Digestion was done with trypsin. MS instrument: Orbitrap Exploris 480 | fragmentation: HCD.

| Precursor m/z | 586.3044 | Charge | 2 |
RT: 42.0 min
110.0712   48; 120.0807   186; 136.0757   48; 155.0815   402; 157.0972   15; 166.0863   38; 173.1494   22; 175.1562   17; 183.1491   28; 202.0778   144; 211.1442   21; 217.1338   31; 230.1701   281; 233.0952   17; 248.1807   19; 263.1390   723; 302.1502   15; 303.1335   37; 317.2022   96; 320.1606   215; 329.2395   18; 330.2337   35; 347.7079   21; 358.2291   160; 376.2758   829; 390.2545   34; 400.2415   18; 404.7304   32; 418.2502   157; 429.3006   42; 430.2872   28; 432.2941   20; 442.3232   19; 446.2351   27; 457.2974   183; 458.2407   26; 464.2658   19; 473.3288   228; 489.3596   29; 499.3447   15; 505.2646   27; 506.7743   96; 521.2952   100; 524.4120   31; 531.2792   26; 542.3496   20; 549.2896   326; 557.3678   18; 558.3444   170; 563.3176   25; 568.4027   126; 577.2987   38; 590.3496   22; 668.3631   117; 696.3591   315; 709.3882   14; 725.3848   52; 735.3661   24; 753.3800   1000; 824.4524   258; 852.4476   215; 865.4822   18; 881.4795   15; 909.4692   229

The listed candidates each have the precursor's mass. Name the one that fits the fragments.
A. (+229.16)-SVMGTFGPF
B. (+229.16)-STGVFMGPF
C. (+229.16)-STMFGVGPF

Which one? C, (+229.16)-STMFGVGPF. The matched b and y ions number 6 for A, 7 for B and 10 for C.

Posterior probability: 99%
Assignments: 120.0807 = Imm-F; 155.0815 = internal GP; 157.0972 = internal GV; 166.0863 = y1; 230.1701 = whole tag; 233.0952 = internal TM; 263.1390 = y2; 302.1502 = y3-H2O; 317.2022 = b1; 320.1606 = y3; 390.2545 = a2; 400.2415 = b2-H2O; 418.2502 = b2; 521.2952 = a3; 531.2792 = b3-H2O; 549.2896 = b3; 577.2987 = p-H2O++; 668.3631 = a4; 696.3591 = b4; 725.3848 = a5; 735.3661 = b5-H2O; 753.3800 = b5; 824.4524 = a6; 852.4476 = b6; 881.4795 = a7; 909.4692 = b7